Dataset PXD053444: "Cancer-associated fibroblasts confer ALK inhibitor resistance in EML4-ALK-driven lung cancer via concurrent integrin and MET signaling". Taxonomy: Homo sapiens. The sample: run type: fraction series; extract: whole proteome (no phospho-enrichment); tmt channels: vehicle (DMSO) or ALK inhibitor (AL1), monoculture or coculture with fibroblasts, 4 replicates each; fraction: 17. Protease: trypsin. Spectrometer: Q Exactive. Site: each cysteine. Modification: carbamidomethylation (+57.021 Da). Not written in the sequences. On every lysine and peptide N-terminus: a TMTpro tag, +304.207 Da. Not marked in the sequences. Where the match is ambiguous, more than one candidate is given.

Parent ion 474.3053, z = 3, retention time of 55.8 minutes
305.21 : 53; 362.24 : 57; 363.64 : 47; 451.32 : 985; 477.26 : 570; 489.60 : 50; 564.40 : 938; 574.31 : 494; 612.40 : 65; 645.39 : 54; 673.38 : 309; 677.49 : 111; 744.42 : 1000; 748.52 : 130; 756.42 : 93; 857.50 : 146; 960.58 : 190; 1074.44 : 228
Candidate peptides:
#1 GDPVAILK	99%
Theoretical neutral mass: 1419.8946 Da | Precursor mass error: -0.4 ppm | Intensity explained: 88% | Cleavages seen: 7 of 7 | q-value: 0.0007 | Source protein: Ribosome-binding protein 1 (RRBP1, Q9P2E9) | Organism: Homo sapiens | Order not fixed by the main ion series: none
Peak annotations: 305.21 = whole tag; 362.24 = b1; 451.32 = y1; 477.26 = b2; 564.40 = y2; 574.31 = b3; 645.39 = a4; 673.38 = b4; 677.49 = y3; 744.42 = b5; 748.52 = y4; 857.50 = b6